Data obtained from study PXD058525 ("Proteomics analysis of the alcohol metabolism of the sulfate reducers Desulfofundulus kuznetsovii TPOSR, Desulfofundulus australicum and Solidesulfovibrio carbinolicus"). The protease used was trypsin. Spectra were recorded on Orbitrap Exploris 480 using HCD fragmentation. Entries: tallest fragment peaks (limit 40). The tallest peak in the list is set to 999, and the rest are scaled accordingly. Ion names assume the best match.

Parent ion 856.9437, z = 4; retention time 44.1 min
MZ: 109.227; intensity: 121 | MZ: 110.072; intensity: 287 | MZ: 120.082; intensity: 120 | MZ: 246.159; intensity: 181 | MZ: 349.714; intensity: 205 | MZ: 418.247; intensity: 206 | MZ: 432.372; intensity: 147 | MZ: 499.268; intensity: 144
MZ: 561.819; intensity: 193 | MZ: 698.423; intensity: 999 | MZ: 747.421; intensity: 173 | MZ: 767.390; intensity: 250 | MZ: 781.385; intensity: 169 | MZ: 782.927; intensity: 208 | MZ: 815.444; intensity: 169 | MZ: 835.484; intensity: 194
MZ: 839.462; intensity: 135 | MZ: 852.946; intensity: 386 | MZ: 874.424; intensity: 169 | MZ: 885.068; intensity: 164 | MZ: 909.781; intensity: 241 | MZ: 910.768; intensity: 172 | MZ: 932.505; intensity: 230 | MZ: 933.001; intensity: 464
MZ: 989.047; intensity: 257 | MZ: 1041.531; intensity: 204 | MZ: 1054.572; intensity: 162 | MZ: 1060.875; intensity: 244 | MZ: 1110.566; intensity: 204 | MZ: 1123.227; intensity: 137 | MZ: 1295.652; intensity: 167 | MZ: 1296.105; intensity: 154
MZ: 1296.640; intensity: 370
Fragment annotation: imm. H = 110.07, imm. F = 120.08, y2 = 246.16, y6 2+ = 349.71, y7 2+ = 418.25, y10 2+ = 561.82, y6 = 698.42, y14 2+ = 747.42, b12 2+ = 781.39, y15 2+ = 782.93, y7 = 835.48, y16 2+ = 839.46, b14 2+ = 874.42, b24 3+ = 909.78, y18 2+ = 932.51, y18 2+ M+1 = 933.00, y19 2+ = 989.05, y20 2+ = 1054.57, y21-NH3 2+ = 1110.57, b23 2+ = 1295.65
Putative peptide: FRPYADKFYEMLGELAKGADSSIHPLLEAR
Estimated confidence: 90%
Other possibilities: n/a
Elemental formula: C156H238N40O45S
Protein match: ATP synthase gamma chain (atpG, A0A4P6HS73)
Residues whose order the peaks leave open: F1-E10, G13-E14, K17-D20, S21-I23, P25-E28, A29-R30